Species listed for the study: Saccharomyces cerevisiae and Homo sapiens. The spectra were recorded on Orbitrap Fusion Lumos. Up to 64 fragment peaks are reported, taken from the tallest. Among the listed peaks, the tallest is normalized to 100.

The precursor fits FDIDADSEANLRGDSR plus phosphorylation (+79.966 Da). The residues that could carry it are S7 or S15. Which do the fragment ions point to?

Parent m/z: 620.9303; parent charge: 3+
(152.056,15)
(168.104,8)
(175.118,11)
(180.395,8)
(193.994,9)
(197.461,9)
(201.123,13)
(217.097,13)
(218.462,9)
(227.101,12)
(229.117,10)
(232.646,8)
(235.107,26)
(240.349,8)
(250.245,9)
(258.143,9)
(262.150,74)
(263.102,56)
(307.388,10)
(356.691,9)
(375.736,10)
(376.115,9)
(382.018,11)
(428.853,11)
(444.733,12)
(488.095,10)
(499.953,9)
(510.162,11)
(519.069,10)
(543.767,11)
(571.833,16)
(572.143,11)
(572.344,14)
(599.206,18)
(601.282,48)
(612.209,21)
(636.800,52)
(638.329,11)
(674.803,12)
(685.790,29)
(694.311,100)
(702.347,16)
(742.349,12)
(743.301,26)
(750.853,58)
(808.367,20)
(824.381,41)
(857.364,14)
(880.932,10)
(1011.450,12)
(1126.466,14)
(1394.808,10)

It sits on S7: FDIDADS(ph)EANLRGDSR. The site that agrees with y2 at 262.150 and y8++ at 444.733 is S7 and not S15.

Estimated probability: 0.99
Ion assignments: 175.118 (y1), 201.123 (DI-CO internal), 229.117 (DI internal), 235.107 (a2), 262.150 (y2), 263.102 (b2), 444.733 (y8++), 543.767 (y10-H3PO4++), 601.282 (y11-H3PO4++), 636.800 (y12-H3PO4++), 685.790 (y12++), 694.311 (y13-H3PO4++), 743.301 (y13++), 750.853 (y14-H3PO4++), 808.367 (y15-H3PO4++), 857.364 (y15++)